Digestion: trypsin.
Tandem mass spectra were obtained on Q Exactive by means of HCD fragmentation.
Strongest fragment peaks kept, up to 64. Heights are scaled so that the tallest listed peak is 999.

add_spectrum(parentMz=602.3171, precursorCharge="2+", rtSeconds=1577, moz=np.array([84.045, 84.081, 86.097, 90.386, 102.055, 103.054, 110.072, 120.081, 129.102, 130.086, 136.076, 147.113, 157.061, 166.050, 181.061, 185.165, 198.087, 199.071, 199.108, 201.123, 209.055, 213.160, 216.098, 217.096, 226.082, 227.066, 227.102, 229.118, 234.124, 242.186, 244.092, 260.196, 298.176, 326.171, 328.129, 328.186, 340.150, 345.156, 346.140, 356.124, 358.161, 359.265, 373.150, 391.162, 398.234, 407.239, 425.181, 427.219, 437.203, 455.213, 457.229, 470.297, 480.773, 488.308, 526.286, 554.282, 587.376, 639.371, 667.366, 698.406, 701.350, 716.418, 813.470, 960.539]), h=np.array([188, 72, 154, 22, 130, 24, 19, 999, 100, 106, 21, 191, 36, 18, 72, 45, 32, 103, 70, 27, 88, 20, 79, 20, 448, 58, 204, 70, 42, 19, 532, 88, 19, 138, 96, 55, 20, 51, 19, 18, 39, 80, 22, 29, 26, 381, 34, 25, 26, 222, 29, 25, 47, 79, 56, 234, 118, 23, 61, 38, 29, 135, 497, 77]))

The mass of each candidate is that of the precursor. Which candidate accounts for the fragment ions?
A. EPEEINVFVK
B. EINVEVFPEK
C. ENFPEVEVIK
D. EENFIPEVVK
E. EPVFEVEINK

It is C, ENFPEVEVIK. Count the b and y ions that match: 2 for A, 1 for B, 12 for C, 1 for D and 4 for E.

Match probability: 0.99
What each peak is: 147.113 = y1; 260.196 = y2; 359.265 = y3; 488.308 = y4; 587.376 = y5; 716.418 = y6; 813.470 = y7; 407.239 = y7²⁺; 960.539 = y8; 480.773 = y8²⁺; 244.092 = b2; 391.162 = b3; 129.102 = y1-H2O; 130.086 = y1-NH3; 242.186 = y2-H2O; 470.297 = y4-H2O; 698.406 = y6-H2O; 398.234 = y7-H2O²⁺; 226.082 = b2-H2O; 227.066 = b2-NH3; 373.150 = b3-H2O; 102.055 = a1; 216.098 = a2; 185.165 = VI-CO internal; 199.108 = PE-CO internal; 201.123 = EV-CO internal; 213.160 = VI internal; 227.102 = PE internal; 229.118 = EV internal; 326.171 = PEV internal; 328.186 = VEV internal; 340.150 = EVE-H2O internal; 358.161 = EVE internal; 455.213 = PEVE internal; 457.229 = EVEV internal; 554.282 = PEVEV internal; 667.366 = PEVEVI internal; 84.045 = imm E-H2O; 84.081 = imm K-NH3; 86.097 = imm L/I; 120.081 = imm F